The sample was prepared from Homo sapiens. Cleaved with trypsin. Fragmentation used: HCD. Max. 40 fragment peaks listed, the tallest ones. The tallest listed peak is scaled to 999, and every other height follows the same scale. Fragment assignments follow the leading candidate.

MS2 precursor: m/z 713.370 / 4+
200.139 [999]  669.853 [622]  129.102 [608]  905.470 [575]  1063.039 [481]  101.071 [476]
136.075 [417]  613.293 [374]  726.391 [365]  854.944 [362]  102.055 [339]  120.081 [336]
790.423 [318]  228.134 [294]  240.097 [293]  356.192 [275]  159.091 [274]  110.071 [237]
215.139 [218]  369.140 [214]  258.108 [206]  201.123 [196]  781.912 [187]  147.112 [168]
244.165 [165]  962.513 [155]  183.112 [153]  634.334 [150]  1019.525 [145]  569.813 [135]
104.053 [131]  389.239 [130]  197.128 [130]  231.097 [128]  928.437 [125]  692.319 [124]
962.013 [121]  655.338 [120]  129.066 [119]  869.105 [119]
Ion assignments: 200.14 a2, 669.85 y12^2, 129.10 y1-H2O, 905.47 y16^2, 1063.04 y19^2, 101.07 immonium Q, 613.29 b5, 854.94 y15^2, 102.06 immonium E, 790.42 y14^2, 228.13 b2, 240.10 int. QE-H2O, 356.19 b3, 110.07 immonium H, 215.14 int. LT, 258.11 int. QE, 201.12 int. IS, 781.91 y14-NH3^2, 147.11 y1, 962.51 y17^2 M+1, 183.11 int. IS-H2O, 634.33 y11^2, 1019.53 y18^2, 569.81 y10^2, 389.24 y3, 197.13 int. LT-H2O, 231.10 int. TE, 928.44 b8, 962.01 y17^2, 655.34 y5
Putative IDs:
1) NLQQEISDLTEQIAEGGKQIHELEK - 99%
Modified residues: none | Formula: C121H200N34O45 | Theoretical neutral mass: 2849.4407 Da | Explained intensity: 79% | Cleavages seen: 15 of 24 | Neutral mass: 2849.451 Da